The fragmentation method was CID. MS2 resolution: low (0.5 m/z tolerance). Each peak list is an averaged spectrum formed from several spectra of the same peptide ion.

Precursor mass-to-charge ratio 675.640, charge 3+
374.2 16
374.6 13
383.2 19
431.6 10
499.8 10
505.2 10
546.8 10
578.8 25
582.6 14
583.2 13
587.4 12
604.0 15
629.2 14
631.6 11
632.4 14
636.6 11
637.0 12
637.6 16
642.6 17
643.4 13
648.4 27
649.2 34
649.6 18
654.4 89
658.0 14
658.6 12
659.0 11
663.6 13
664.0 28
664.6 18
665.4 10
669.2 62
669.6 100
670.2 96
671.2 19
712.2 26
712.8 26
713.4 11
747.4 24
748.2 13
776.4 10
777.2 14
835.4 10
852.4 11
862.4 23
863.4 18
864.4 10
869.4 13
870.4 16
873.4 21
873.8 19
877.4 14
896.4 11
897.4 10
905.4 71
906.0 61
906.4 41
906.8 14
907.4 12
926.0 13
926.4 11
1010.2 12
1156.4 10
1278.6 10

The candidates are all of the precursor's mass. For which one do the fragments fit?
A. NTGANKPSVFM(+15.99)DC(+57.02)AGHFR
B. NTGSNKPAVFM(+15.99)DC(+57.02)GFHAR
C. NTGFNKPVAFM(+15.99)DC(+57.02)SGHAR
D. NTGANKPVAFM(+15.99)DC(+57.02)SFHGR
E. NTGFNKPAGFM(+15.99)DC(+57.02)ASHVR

Chosen: B (NTGSNKPAVFM(+15.99)DC(+57.02)GFHAR). The b and y ion matches total 15 for A, 18 for B, 5 for C, 6 for D and 4 for E.

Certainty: 0.99
Identified fragments: y3 = 383.2; y5 = 587.4; y6 = 747.4; y7 = 862.4; y9 = 1156.4; y9++ = 578.8; y11++ = 664.0; y12++ = 712.2; y13++ = 776.4; y15++ = 877.4; y16++ = 905.4; b9 = 869.4; b11++ = 582.6; b12 = 1278.6; b17++ = 926.0; precursor-H2O+++ = 669.6